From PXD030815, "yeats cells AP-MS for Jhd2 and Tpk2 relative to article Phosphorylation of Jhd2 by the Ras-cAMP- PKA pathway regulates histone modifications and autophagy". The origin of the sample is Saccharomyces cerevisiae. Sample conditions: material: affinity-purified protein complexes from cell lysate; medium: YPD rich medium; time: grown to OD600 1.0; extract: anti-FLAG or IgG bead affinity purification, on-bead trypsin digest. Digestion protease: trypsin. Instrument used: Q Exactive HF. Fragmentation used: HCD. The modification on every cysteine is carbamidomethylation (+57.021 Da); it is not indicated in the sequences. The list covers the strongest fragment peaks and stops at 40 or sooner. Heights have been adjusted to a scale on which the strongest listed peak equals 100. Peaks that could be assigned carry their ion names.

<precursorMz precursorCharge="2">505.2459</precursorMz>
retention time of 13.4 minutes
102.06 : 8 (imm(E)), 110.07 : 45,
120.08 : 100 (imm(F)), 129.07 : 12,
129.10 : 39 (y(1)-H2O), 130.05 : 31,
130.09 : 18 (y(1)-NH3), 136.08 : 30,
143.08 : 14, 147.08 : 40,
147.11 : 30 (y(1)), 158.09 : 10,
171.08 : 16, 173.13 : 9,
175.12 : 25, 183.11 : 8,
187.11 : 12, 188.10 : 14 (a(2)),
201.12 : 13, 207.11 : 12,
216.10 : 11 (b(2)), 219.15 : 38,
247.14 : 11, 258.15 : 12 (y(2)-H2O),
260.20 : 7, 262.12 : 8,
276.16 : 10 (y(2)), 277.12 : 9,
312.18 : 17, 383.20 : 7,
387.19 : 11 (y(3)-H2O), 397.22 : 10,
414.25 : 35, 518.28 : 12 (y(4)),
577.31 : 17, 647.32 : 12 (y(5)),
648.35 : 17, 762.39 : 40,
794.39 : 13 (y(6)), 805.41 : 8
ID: NTFEIEEK (confident, 99%)
Modified residues: none | Formula: C44H68N10O17 | Calculated mass: 1008.4764 Da | Explained intensity: 37% | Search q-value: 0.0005 | Protein: Siderophore iron transporter 1 (SIT1, P39980) | Position in protein: 600-607 | Residues the ladder does not order: N1-T2, I5-E6
Apparently also in the isolation window: VFNAYPAAR (2+), giving y(1) = 175.12, b(2) = 247.14, y(4) = 414.25, y(5) = 577.31, y(6) = 648.35, y(7) = 762.39